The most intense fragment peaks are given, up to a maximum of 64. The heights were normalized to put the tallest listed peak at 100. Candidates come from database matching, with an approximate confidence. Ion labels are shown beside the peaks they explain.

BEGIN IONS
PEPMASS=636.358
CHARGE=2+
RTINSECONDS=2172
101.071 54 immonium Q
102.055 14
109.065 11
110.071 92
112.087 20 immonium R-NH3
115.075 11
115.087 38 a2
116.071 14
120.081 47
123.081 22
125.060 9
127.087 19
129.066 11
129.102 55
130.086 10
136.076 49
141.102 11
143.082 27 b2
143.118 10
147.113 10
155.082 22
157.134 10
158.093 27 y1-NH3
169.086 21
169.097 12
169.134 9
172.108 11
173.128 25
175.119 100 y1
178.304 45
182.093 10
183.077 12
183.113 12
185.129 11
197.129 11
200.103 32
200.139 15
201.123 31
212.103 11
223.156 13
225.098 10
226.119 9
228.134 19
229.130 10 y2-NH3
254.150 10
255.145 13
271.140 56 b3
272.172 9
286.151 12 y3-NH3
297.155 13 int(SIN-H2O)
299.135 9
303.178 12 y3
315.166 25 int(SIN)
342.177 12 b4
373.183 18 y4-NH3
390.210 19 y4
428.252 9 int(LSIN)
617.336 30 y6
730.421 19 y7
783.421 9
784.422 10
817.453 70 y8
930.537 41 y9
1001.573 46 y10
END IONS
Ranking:
* AAQALSINISGAR (99%)
Molecular formula: C53H94N18O18
Explained intensity: 45%
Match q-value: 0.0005

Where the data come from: Taxonomy: Scylla paramamosain. The digestion used trypsin. These are HCD spectra acquired on Orbitrap Fusion Lumos.